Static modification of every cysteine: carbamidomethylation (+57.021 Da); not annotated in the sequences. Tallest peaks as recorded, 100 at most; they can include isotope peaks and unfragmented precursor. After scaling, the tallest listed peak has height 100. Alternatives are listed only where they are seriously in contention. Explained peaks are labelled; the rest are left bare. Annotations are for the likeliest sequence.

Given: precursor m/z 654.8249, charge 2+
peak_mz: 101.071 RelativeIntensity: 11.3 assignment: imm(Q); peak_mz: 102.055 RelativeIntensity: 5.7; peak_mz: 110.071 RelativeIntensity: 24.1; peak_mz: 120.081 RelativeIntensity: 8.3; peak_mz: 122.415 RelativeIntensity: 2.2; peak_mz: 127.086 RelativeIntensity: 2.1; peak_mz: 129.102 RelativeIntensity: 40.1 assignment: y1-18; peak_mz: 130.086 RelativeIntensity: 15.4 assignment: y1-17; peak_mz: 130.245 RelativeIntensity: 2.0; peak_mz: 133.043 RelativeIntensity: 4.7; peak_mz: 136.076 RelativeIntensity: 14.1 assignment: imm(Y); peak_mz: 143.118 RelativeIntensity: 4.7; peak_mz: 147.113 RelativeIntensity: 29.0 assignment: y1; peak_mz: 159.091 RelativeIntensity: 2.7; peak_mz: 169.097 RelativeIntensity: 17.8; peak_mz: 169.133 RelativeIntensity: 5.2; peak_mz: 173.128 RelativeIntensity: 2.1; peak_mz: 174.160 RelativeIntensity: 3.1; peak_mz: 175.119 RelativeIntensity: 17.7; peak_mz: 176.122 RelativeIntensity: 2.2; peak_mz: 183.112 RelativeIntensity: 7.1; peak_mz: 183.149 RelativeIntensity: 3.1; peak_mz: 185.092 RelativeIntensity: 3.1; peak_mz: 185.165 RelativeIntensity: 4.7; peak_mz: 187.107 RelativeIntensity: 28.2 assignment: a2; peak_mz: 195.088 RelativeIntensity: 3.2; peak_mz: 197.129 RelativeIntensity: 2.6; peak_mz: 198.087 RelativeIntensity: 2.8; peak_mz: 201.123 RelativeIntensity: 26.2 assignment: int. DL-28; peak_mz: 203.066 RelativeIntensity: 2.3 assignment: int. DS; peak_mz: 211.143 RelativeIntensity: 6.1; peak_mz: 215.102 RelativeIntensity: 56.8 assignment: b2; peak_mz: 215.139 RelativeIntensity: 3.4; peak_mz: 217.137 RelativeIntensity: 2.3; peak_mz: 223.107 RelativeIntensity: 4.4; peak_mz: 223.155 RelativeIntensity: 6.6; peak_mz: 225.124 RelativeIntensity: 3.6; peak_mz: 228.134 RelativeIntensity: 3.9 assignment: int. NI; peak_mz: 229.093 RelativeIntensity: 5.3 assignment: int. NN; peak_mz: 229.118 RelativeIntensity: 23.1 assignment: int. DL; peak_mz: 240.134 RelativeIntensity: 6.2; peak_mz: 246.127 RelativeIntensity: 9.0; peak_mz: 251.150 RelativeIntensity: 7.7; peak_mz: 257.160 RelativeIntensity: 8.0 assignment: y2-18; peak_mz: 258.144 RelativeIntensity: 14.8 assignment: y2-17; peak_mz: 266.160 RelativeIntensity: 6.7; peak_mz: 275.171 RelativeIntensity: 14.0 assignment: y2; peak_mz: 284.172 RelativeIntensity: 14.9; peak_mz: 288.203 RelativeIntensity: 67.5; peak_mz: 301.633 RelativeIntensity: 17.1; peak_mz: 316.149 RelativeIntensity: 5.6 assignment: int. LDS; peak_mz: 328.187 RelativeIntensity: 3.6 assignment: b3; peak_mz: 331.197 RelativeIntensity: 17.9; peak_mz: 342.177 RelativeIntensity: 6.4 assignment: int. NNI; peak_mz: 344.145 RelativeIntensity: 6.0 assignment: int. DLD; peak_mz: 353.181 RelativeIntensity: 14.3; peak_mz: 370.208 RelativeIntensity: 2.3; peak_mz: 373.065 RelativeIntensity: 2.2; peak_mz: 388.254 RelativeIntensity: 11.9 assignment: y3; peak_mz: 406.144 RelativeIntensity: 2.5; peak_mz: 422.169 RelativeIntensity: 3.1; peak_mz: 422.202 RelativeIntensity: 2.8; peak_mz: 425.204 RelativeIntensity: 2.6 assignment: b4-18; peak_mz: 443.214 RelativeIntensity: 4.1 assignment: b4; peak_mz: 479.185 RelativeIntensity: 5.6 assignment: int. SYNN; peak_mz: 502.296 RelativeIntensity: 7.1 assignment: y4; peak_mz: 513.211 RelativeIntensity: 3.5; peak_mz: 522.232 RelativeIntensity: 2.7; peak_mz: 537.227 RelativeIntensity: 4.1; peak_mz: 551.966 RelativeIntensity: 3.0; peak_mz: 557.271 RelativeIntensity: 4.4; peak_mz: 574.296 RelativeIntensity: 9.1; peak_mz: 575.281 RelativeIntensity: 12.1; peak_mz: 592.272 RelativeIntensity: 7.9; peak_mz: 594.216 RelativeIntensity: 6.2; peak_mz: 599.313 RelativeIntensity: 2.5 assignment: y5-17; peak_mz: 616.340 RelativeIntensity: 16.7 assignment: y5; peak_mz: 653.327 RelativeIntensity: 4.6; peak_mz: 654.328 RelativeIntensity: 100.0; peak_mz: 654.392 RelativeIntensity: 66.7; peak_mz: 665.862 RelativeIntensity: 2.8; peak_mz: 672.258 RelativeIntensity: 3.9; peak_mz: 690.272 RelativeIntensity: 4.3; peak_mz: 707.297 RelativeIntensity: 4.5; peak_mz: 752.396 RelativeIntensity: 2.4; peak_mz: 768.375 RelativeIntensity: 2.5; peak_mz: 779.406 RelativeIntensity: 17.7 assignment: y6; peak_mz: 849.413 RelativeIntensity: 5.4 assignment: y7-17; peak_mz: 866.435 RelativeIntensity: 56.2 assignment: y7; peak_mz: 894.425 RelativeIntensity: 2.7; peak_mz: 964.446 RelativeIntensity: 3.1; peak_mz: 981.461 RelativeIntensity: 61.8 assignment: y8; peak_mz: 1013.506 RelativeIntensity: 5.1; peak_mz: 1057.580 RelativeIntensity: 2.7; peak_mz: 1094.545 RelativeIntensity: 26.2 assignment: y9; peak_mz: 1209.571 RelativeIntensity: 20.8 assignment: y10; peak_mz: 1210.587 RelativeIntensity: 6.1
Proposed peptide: VDLDSYNNIQK
ID confidence: 99%
Calculated monoisotopic mass: 1307.6357 Da | Precursor error: -0.4 ppm | Share of listed intensity explained: 48% | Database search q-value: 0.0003 | Order not fixed by the main ion series: none

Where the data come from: The sample is from Xenopus laevis. The study characterises the protein composition of calvaria (frontoparietal) bone from metamorphic Xenopus laevis tadpoles, to compare variation between sister proteins produced by gene duplication. Bone matrix proteins were extracted sequentially with guanidine (E1) and then EDTA (E2) and analysed by shotgun proteomics. Conditions of this sample: material: calvaria bone (frontoparietal); time: stage NF60 (metamorphic tadpole). enzyme=trypsin. The instrument in this experiment was Q Exactive HF-X. Multiply charged fragments may be listed at their singly charged m/z, since the data were charge-deconvoluted.